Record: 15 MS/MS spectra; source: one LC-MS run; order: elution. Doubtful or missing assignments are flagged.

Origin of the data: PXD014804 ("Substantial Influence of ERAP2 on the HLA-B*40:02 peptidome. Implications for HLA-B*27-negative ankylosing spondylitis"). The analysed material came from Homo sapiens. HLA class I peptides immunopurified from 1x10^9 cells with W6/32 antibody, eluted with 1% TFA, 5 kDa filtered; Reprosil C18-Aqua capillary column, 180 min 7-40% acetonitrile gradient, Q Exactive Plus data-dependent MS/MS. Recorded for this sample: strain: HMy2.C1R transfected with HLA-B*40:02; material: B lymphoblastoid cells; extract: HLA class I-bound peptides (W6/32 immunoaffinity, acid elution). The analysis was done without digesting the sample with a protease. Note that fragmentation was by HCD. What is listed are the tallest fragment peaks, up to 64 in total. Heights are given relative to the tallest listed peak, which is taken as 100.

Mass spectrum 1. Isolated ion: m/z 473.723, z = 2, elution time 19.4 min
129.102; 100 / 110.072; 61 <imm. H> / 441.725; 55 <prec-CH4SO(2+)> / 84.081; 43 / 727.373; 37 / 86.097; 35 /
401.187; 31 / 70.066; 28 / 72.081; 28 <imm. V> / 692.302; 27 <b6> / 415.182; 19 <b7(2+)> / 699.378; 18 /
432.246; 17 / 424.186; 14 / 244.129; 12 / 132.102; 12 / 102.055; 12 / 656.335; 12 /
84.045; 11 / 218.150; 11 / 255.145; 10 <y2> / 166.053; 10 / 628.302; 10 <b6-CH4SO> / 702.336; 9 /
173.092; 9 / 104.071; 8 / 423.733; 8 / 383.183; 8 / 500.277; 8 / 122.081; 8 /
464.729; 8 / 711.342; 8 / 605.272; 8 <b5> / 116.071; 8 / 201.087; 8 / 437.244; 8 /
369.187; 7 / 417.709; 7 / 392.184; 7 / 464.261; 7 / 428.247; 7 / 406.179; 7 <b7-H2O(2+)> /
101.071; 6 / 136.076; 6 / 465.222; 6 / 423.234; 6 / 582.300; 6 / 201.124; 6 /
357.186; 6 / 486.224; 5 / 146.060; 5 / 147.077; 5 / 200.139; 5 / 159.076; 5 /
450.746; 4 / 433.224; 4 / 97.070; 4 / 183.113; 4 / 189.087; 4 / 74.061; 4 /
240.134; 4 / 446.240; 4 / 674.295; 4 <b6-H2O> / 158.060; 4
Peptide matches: {"RDM[Oxidation]VSSHV": 0.25}

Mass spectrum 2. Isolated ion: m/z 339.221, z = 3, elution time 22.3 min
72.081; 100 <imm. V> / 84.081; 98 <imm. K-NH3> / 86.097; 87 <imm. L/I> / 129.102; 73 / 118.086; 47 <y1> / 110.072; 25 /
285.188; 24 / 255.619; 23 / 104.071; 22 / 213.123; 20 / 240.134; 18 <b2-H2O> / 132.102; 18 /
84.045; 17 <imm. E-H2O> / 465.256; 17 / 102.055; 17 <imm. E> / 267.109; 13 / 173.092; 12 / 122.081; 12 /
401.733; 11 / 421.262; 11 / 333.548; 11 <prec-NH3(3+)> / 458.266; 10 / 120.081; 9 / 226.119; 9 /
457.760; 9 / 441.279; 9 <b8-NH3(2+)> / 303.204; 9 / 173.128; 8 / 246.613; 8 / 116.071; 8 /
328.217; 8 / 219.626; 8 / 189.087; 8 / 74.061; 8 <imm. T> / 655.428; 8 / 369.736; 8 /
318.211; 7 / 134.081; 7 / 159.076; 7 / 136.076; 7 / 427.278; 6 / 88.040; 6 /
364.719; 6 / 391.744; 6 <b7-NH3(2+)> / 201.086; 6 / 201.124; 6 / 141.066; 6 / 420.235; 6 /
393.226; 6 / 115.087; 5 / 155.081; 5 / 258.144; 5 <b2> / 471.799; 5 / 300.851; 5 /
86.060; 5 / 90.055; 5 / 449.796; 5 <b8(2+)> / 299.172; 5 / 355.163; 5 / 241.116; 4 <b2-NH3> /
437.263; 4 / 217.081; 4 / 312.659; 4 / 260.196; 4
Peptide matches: {"KEKAIKTVV": 0.35}

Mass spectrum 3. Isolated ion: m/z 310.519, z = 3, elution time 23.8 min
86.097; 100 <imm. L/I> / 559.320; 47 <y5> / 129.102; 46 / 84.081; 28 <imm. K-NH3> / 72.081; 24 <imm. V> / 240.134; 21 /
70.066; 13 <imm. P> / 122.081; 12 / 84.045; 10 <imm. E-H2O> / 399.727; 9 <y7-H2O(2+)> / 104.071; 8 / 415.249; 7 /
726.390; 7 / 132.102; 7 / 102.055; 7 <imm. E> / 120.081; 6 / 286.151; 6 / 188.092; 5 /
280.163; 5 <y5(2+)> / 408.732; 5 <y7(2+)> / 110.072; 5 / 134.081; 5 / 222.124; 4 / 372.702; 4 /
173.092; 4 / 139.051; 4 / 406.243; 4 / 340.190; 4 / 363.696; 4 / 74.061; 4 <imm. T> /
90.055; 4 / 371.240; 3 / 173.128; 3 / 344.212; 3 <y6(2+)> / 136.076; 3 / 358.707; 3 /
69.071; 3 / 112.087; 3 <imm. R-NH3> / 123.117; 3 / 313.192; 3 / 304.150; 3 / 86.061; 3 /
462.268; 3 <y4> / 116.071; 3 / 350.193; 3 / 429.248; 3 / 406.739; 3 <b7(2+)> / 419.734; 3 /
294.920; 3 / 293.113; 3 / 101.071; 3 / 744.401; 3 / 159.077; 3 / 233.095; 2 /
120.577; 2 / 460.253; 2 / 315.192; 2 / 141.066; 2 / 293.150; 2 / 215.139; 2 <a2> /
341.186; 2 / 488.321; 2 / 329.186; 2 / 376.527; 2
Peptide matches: {"LEKPSRTV": 0.99}

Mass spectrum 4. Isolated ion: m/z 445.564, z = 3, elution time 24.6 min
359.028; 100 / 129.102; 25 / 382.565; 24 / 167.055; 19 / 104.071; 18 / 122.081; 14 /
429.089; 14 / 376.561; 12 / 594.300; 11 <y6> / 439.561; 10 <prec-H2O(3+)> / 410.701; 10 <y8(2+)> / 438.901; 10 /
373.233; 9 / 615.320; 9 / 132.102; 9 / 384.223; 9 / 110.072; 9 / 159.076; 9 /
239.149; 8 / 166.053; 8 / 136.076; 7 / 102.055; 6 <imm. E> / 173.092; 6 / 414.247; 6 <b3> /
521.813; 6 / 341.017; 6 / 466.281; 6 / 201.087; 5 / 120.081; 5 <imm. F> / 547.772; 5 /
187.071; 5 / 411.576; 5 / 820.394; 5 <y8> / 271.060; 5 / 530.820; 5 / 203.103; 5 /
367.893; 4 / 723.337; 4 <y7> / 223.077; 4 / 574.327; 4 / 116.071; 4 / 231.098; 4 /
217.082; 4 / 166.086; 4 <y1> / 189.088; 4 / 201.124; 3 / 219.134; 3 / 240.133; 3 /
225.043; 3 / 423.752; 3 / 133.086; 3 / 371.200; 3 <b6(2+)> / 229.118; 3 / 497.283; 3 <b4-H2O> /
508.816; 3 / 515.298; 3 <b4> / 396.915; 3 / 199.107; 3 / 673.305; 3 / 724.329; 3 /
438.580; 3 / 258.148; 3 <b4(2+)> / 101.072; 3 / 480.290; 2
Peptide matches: {"REKTPESGRGAF": 0.90}

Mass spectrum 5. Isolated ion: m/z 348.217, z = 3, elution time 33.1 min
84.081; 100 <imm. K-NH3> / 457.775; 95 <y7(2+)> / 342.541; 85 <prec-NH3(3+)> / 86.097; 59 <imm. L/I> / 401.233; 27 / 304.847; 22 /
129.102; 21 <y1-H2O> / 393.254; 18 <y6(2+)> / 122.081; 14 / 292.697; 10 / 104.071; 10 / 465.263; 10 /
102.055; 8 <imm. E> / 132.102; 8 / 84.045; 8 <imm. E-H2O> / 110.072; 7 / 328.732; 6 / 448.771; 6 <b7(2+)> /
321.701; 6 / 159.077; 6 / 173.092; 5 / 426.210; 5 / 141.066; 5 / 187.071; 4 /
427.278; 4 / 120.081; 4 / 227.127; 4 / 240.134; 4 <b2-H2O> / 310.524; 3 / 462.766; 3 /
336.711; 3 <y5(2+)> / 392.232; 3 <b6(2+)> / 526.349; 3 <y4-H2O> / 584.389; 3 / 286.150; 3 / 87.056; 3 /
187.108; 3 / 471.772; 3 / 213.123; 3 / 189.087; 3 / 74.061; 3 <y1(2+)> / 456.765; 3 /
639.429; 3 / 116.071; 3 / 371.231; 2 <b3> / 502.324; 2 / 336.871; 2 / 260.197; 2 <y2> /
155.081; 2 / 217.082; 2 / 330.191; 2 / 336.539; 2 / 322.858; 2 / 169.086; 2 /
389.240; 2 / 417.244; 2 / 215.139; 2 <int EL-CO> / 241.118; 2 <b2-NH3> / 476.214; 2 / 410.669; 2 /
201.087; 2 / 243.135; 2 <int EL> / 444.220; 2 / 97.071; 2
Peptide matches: {"KELQRQIK": 0.85}

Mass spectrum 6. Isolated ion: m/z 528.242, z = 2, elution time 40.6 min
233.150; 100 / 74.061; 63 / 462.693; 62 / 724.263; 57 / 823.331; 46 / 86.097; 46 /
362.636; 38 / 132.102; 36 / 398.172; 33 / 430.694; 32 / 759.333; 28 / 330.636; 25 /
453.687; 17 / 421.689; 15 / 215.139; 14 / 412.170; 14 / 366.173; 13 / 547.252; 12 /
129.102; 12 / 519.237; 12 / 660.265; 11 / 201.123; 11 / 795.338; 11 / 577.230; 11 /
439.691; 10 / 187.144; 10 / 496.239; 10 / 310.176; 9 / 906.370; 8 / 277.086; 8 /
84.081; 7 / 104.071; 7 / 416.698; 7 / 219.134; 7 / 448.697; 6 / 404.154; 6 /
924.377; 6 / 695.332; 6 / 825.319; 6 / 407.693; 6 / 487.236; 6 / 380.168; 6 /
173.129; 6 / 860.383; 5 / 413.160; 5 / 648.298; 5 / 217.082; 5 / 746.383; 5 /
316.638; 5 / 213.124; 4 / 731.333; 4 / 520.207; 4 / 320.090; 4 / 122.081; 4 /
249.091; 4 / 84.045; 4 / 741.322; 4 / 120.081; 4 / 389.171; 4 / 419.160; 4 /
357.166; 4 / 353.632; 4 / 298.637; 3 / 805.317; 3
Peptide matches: unidentified

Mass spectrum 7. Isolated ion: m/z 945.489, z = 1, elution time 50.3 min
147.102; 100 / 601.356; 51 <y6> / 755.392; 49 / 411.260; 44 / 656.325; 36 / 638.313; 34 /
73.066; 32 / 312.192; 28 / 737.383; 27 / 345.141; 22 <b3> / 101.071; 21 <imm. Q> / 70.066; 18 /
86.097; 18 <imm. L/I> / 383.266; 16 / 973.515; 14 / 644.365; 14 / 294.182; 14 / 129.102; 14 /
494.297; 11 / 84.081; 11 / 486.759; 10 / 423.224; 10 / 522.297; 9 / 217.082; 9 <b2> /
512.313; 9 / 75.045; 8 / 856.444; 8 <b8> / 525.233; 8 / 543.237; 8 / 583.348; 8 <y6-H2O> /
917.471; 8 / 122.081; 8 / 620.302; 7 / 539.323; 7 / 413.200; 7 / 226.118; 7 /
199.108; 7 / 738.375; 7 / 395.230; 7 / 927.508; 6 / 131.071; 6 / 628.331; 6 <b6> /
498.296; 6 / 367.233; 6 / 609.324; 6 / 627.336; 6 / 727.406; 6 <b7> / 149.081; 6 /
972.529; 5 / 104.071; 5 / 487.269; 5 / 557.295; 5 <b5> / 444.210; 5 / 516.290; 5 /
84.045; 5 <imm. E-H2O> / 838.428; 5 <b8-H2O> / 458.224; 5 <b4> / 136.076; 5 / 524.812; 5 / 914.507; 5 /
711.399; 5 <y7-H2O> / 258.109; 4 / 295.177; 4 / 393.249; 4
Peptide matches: {"TDQLVAVEA": 0.90, "SEQPTLVTA": 0.05}

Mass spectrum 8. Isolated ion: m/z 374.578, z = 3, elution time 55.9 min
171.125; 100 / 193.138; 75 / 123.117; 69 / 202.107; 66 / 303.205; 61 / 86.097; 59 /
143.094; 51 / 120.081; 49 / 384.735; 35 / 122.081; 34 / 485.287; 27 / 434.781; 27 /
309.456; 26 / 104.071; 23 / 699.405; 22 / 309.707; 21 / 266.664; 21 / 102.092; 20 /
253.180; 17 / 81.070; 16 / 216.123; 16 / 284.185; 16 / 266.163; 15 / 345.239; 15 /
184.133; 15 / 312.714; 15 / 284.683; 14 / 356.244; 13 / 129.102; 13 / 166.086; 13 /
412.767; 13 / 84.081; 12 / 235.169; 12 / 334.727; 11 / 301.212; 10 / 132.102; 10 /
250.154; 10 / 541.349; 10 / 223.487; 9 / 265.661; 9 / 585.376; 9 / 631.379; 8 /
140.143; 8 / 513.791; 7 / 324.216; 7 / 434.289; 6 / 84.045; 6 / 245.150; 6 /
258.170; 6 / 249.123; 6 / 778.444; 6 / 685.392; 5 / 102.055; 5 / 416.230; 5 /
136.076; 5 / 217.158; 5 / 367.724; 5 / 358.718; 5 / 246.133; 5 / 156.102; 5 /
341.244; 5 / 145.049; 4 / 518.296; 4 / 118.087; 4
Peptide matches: unidentified

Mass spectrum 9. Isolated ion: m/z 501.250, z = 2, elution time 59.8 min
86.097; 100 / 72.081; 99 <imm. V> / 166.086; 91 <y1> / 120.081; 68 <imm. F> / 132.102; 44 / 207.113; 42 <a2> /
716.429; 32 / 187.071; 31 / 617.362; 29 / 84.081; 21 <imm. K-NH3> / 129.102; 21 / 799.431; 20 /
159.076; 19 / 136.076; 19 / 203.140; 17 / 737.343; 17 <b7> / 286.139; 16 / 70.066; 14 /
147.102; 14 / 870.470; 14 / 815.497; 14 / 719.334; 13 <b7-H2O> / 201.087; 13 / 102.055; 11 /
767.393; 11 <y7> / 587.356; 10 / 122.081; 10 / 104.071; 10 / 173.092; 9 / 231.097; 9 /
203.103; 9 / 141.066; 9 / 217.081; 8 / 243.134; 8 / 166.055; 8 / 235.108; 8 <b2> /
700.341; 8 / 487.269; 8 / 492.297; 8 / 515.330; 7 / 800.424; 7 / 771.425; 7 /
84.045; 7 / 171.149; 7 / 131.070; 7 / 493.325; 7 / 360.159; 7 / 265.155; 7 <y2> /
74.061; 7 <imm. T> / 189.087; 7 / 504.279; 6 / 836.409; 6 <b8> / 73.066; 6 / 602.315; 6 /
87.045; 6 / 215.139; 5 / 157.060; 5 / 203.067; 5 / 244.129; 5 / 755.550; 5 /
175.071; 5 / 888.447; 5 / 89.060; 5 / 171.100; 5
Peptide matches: {"SFDKTASVF": 0.35}

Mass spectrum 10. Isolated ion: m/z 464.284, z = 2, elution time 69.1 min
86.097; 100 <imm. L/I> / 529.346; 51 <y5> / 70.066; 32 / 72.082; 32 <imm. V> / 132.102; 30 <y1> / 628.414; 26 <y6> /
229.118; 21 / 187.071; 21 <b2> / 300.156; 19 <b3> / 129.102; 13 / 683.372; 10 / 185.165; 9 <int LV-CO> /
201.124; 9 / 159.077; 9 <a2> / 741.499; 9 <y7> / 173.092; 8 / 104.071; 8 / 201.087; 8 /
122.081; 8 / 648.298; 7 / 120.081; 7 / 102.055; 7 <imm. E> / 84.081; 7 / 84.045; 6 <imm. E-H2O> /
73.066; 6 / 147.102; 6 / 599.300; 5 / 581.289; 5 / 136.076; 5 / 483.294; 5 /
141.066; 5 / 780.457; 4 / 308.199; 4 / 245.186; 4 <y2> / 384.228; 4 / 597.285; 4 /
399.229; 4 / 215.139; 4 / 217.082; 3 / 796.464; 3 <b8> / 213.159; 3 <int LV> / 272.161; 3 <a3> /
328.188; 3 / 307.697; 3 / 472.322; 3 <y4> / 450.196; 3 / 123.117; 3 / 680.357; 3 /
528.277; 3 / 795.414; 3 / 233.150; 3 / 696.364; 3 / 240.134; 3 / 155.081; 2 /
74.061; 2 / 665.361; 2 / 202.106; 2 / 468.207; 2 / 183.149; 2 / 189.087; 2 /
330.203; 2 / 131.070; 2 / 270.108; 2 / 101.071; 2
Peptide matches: {"GELVGARLI": 0.95}

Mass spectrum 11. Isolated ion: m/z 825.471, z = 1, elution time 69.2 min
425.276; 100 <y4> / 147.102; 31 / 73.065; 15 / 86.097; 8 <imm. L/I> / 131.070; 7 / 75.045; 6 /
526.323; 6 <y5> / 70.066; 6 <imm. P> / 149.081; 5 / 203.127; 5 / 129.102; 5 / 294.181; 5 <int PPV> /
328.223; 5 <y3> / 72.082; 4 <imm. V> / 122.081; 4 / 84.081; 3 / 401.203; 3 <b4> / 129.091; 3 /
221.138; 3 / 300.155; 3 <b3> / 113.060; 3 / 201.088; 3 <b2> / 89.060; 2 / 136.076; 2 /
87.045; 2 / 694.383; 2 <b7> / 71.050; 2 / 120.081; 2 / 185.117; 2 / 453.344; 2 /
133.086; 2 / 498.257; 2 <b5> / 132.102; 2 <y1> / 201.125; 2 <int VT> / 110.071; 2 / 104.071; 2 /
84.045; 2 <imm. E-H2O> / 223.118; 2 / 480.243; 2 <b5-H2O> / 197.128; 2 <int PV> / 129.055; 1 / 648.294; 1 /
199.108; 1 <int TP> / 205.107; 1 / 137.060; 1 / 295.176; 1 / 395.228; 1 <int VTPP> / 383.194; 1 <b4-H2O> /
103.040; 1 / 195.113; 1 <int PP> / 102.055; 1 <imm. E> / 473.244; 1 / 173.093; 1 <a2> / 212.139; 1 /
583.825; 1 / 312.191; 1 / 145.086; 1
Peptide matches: {"AEVTPPVL": 0.99}

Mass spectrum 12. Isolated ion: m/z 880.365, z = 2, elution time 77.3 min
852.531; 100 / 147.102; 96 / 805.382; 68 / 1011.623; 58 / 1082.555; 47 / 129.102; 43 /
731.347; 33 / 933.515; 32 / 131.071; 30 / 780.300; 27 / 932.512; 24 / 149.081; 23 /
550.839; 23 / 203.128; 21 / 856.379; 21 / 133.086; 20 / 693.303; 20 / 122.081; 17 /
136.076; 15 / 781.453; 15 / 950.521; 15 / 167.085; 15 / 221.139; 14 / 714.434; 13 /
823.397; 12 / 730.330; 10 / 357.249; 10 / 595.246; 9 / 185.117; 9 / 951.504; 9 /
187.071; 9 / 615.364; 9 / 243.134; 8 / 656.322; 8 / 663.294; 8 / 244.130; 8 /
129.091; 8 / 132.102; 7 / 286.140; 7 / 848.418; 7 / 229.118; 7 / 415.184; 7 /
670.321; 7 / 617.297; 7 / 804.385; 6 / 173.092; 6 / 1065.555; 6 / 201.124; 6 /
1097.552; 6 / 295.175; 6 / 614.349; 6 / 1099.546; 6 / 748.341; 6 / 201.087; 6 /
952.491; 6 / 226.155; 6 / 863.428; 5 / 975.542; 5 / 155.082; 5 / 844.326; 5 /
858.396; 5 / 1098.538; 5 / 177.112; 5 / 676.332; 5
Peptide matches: no reliable match

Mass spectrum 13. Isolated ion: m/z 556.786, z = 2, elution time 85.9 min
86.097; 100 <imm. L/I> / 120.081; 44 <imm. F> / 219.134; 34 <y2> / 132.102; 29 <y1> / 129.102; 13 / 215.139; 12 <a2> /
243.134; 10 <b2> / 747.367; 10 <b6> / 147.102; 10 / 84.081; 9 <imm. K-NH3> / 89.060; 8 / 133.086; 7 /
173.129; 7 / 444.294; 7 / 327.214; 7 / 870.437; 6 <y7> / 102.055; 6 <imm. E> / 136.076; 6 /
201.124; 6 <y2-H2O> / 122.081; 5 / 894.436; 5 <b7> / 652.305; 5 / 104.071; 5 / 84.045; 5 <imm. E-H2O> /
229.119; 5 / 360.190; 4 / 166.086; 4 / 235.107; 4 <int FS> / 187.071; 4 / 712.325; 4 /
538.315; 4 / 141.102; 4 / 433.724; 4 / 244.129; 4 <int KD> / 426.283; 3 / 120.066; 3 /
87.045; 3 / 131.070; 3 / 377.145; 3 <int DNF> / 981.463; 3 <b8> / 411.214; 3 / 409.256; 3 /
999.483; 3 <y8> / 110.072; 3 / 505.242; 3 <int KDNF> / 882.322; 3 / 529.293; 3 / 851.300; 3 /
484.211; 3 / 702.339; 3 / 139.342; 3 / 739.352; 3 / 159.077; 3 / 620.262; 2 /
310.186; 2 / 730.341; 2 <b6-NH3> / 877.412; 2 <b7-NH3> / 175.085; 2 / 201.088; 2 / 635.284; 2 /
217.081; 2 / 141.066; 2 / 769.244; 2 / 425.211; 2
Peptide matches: {"LEKDNFFSL": 0.99}

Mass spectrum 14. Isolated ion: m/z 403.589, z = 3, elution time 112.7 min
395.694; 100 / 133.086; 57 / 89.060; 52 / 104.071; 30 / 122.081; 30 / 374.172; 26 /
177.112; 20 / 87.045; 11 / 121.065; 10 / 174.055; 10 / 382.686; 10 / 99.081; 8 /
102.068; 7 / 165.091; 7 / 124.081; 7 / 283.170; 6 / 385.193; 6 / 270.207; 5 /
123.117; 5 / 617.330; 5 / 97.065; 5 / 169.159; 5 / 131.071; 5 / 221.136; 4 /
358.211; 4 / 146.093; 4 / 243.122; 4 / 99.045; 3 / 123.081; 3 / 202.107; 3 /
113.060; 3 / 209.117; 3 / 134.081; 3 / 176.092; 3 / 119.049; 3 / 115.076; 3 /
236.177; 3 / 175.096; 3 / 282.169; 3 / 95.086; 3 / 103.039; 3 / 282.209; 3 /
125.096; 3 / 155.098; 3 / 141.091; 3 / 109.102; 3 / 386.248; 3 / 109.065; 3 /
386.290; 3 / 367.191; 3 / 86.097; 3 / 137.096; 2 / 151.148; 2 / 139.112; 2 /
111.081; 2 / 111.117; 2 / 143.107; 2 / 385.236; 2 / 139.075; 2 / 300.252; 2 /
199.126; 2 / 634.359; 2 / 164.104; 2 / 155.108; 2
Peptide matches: no peptide assigned

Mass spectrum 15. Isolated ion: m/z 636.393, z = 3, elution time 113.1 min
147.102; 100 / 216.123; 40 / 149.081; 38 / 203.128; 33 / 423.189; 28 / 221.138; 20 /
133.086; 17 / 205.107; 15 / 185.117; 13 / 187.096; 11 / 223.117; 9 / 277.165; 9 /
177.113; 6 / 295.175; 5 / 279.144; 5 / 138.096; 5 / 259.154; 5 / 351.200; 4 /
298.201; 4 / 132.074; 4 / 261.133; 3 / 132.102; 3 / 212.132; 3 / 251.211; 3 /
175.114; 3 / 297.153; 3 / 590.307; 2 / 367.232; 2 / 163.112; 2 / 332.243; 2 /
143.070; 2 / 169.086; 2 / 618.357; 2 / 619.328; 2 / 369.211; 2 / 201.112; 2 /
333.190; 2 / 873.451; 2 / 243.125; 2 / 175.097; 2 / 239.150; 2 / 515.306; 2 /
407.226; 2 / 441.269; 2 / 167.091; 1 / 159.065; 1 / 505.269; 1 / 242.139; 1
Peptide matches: not identified